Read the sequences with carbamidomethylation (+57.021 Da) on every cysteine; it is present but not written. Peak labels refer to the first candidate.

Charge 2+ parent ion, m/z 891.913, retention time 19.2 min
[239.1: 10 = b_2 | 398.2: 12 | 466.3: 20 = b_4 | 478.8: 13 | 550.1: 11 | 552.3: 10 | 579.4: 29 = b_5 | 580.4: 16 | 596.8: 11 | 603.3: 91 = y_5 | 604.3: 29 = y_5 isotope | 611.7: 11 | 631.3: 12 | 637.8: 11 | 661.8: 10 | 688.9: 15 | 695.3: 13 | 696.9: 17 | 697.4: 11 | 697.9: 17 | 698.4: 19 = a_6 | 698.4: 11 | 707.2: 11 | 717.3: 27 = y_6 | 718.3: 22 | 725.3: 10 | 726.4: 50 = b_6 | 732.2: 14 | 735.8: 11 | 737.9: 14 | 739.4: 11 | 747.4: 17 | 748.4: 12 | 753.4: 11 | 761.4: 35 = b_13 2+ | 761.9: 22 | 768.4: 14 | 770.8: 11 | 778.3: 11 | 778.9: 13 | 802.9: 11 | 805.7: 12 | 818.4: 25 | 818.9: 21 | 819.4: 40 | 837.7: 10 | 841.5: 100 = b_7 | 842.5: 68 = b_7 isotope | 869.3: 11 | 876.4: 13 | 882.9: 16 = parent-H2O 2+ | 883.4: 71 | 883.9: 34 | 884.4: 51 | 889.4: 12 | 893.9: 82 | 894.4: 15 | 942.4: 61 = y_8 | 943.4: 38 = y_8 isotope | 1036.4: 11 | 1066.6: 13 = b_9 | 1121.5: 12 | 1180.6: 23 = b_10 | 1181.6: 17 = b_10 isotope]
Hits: {"THVKIFDPQNPDENE": "99%"}
Chemical formula: C77H115N21O28; Explained intensity: 44%; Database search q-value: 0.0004; Protein match: Crk-like protein (CRKL, P46109); Location: 289-303; Species: Homo sapiens; Stretches of unproven order: T1-H2, V3-K4, P8-Q9, P11-E13, N14-E15

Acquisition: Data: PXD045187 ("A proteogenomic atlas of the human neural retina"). This one is from Homo sapiens. Protease: chymotrypsin. Tandem mass spectra were obtained on timsTOF Pro 2. The fragment scans are low resolution (about ±0.5 m/z).